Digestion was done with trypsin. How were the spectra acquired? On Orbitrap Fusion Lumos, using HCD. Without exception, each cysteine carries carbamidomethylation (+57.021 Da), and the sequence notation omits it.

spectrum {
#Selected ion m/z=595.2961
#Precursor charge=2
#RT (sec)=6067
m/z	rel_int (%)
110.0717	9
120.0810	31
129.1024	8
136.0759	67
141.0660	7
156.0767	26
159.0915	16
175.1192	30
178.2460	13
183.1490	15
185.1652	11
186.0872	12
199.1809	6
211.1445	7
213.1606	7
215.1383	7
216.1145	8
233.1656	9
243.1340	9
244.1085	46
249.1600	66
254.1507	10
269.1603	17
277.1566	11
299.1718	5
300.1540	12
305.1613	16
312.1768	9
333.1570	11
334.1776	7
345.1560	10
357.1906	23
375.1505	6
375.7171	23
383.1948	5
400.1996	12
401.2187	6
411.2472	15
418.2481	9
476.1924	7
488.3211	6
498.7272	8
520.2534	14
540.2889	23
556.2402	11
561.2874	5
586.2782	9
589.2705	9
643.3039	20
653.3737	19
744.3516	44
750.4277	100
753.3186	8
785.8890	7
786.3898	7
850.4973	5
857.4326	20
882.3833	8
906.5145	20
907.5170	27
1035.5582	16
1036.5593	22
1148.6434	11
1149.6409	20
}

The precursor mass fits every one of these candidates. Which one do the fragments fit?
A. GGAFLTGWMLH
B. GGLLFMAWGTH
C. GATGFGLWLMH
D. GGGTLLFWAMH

Option A, GGAFLTGWMLH.

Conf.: near certain
Peak annotations: 156.0767 y1, 269.1603 y2, 400.1996 y3, 586.2782 y4, 643.3039 y5, 744.3516 y6, 857.4326 y7, 186.0872 b3, 333.1570 b4, 305.1613 a4, 345.1560 internal TGW, 375.1505 internal GWM, 476.1924 internal TGWM, 110.0717 imm H, 120.0810 imm F, 159.0915 imm W